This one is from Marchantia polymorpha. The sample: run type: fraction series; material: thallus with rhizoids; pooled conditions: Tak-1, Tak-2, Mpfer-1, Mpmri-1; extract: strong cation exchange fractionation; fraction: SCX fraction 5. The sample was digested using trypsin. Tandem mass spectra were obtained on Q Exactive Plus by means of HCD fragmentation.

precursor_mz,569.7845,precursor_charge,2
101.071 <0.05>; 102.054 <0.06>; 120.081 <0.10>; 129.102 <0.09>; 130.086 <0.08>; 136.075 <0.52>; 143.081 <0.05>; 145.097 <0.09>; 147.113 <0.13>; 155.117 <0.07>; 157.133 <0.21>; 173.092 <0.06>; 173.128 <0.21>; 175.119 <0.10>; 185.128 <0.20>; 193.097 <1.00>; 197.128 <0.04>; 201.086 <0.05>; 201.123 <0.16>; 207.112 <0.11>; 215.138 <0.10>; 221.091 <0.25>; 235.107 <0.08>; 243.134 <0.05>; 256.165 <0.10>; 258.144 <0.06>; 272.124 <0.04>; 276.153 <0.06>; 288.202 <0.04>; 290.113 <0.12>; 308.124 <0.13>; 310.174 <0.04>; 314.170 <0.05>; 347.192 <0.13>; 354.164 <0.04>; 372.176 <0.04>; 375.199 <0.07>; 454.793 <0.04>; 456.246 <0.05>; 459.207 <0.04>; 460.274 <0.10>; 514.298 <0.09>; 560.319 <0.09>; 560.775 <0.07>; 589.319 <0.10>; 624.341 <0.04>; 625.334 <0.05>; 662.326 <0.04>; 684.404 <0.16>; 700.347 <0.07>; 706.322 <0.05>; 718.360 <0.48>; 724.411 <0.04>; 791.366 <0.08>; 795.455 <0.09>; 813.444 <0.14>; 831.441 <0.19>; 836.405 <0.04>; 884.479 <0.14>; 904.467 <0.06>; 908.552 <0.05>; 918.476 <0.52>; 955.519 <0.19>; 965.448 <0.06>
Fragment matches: 102.054 imm. E | 129.102 y1-H2O | 130.086 y1-NH3 | 136.075 imm. Y | 147.113 y1 | 173.092 internal AE-CO | 173.128 internal SI-CO | 193.097 a2 | 201.086 internal AE | 201.123 internal SI | 215.138 internal IE-CO | 221.091 b2 | 243.134 internal IE | 258.144 y2-H2O | 276.153 y2 | 290.113 b3-H2O | 308.124 b3 | 314.170 internal ELA | 347.192 y3 | 354.164 internal IEE-H2O | 372.176 internal IEE | 459.207 internal SIEE | 460.274 y4 | 560.775 precursor-H2O^2+ | 589.319 y5 | 700.347 y6-H2O | 718.360 y6 | 831.441 y7 | 918.476 y8
First choice: GYSIEELAEK (0.99)
Modified residues: none | Molecular formula: C50H79N11O19 | Mass error: -0.8 ppm | Intensity explained: 63% | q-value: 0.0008 | Residues whose order the peaks leave open: G1-Y2
Looks chimeric with: ALAAELGPEIR, 2+, precursor 570.32. Ions: 175.119 y1 | 185.128 b2 | 256.165 b3 | 288.202 y2 | 456.246 b5 | 514.298 y4 | 684.404 y6 | 813.444 y7 | 884.479 y8 | 955.519 y9